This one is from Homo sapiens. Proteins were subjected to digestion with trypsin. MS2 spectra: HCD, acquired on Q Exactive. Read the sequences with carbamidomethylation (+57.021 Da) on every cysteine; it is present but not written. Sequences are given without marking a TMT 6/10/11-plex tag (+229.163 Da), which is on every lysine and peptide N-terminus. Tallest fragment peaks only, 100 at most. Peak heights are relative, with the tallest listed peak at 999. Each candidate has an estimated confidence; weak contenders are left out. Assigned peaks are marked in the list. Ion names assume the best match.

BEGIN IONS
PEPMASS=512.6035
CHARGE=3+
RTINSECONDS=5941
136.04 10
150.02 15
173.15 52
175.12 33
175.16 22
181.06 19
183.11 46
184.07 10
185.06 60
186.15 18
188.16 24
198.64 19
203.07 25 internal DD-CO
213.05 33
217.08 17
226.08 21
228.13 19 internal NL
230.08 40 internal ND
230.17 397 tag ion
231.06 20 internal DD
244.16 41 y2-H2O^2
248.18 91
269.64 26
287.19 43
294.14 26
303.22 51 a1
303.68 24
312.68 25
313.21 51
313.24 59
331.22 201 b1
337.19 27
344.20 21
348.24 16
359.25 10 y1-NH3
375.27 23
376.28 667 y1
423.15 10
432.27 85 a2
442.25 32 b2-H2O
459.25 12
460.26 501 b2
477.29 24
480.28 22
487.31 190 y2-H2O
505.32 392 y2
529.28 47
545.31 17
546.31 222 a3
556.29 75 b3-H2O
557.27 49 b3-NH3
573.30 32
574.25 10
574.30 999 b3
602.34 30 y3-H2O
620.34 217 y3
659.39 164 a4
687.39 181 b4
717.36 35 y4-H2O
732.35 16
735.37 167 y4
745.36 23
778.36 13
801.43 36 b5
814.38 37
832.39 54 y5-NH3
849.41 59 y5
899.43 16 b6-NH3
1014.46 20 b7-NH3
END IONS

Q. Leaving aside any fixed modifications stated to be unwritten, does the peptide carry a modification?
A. None to report.

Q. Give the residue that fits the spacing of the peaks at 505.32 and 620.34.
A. A gap of 115.02 fits aspartate (D), residue mass 115.03.

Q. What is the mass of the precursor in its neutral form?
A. 1534.789 Da = 3 × (m/z − 1.00728).

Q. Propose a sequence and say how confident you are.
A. TENLNDDEK
How sure: 99%

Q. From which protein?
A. Plastin-2 (LCP1, P13796), residues 571 to 579.

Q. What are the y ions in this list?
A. y1, y2, y3, y4 and y5.